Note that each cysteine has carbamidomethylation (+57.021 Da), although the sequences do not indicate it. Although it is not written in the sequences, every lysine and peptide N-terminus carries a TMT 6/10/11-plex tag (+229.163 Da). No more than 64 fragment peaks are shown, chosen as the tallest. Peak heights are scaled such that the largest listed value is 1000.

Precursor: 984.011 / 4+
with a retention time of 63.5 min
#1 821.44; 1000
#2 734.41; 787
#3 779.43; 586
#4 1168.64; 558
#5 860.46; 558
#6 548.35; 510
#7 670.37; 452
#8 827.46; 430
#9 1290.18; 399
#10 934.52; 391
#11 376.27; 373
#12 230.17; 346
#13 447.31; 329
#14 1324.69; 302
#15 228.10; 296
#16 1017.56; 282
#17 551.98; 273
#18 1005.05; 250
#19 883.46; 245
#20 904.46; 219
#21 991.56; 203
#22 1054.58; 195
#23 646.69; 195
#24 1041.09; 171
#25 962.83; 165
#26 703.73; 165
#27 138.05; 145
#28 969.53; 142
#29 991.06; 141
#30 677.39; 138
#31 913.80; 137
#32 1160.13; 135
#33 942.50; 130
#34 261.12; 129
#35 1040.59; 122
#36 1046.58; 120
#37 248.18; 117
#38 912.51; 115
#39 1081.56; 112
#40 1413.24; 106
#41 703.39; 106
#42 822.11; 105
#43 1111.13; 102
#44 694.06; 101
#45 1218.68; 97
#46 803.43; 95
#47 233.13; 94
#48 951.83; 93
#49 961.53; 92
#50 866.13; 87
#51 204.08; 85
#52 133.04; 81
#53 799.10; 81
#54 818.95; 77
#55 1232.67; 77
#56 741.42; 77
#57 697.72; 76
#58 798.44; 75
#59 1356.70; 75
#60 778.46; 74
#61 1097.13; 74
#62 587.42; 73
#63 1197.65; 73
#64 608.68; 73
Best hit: KPRPTRAEGSDVANAVLDGADCIM[+15.9949]LSGETAK
Estimated confidence: high
Modifications: oxidation on M24; Calculated monoisotopic mass: 3932.0704 Da; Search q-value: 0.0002; Protein: Pyruvate kinase PKM (Pkm, P52480); Protein positions: 337-367
Identified fragments:
133.04  C(cam) immonium
230.17  intact tag
233.13  int. IM[+15.9949]-CO
261.12  int. IM[+15.9949]
376.27  y1
447.31  y2
548.35  y3
551.98  b11+++
587.42  b1
608.68  b13+++
646.69  b14+++
670.37  b15+++
677.39  y4
703.39  b16+++
703.73  b16+++ M+1
734.41  y5
779.43  b18+++
798.44  b19+++
803.43  y6-H2O
818.95  b11-NH3++
821.44  y6
822.11  b20+++
827.46  b11++
860.46  b21+++
912.51  b13++
913.80  b22+++
934.52  y7
969.53  b14++
1005.05  b15++
1017.56  y8-CH4SO
1054.58  b16++
1081.56  y8
1111.13  b17++
1160.13  b18-NH3++
1168.64  b18++
1232.67  b20++
1290.18  b21++

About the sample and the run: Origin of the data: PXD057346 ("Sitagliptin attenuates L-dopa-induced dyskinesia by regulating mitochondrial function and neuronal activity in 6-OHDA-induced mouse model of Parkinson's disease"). Sample source (organism): Mus musculus. Sample conditions: run type: fraction series; material: striatum; mixed conditions: vehicle + L-dopa and sitagliptin + L-dopa; fraction: fraction 03. Digestion protease: trypsin. MS instrument: Orbitrap Exploris 240 | fragmentation: HCD.